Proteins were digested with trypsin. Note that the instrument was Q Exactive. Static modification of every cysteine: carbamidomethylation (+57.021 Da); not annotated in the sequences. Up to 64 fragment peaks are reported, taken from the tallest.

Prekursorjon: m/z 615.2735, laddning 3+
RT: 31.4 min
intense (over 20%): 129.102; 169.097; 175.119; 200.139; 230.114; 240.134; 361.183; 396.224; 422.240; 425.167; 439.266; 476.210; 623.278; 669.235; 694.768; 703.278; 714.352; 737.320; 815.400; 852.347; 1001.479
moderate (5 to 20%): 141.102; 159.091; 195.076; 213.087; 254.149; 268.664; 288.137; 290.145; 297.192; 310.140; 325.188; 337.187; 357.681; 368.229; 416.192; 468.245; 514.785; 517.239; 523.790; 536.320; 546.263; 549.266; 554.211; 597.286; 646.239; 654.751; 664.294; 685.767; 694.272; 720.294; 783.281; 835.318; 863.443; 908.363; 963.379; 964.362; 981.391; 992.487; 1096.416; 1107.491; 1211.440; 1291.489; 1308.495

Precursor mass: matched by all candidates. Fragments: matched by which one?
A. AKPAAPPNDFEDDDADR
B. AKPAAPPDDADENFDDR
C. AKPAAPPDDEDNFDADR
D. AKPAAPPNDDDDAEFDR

It is C, AKPAAPPDDEDNFDADR. Matched b and y ions per candidate: 15 for A, 15 for B, 20 for C and 12 for D.

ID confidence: high
Peaks accounted for: 141.10 [internal-PA-CO], 169.10 [internal-PA], 175.12 [y1], 200.14 [b2], 213.09 [internal-PD], 240.13 [internal-PAA], 268.66 [b6 2+], 290.15 [y2], 297.19 [b3], 310.14 [internal-PPD], 337.19 [internal-PAAP], 361.18 [y3], 368.23 [b4], 422.24 [b5-NH3], 425.17 [internal-PPDD], 439.27 [b5], 476.21 [y4], 536.32 [b6], 549.27 [internal-PAAPPD], 554.21 [internal-PPDDE], 623.28 [y5], 646.24 [y11-NH3 2+], 654.75 [y11 2+], 669.24 [internal-PPDDED], 694.27 [y12-H2O 2+], 694.77 [y12-NH3 2+], 703.28 [y12 2+], 720.29 [y6-NH3], 737.32 [y6], 835.32 [y7-NH3], 852.35 [y7], 963.38 [y8-H2O], 964.36 [y8-NH3], 981.39 [y8], 1096.42 [y9], 1107.49 [b11], 1211.44 [y10], 1308.50 [y11]